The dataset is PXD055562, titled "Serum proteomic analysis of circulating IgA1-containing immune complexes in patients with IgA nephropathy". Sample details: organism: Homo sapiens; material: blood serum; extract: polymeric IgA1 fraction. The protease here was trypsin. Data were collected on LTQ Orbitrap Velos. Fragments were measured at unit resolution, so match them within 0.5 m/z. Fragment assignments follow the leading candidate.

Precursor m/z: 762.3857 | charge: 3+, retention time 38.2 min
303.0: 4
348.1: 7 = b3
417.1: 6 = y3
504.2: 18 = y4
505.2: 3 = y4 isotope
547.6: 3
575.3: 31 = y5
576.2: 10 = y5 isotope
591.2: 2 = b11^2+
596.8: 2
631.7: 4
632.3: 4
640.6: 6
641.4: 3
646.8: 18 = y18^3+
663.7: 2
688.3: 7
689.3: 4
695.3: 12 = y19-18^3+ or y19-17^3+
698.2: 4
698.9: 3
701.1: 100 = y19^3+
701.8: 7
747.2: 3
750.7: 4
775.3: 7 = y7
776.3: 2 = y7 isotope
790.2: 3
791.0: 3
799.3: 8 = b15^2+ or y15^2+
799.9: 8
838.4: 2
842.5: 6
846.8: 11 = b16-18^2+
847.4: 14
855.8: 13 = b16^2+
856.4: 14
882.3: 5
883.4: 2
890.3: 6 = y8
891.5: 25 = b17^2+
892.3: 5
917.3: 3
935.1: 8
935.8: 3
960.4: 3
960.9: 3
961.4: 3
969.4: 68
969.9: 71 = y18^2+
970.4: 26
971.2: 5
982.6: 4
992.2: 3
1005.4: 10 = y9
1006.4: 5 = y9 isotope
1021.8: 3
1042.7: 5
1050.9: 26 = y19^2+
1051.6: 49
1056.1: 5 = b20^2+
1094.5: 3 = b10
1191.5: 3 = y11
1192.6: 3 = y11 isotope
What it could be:
#1 ALYPNELHGVSVDDSIASIER | near certain
Modified residues: none
Molecular formula: C99H157N27O35
Monoisotopic mass: 2284.1335 Da
Error: +0.8 ppm
Matched intensity: 57%
Backbone bonds with an ion: 11 of 20
Measured neutral mass: 2284.135 Da
Stretches of unproven order: A1-L2, P4-V10, S15-I16, I19-E20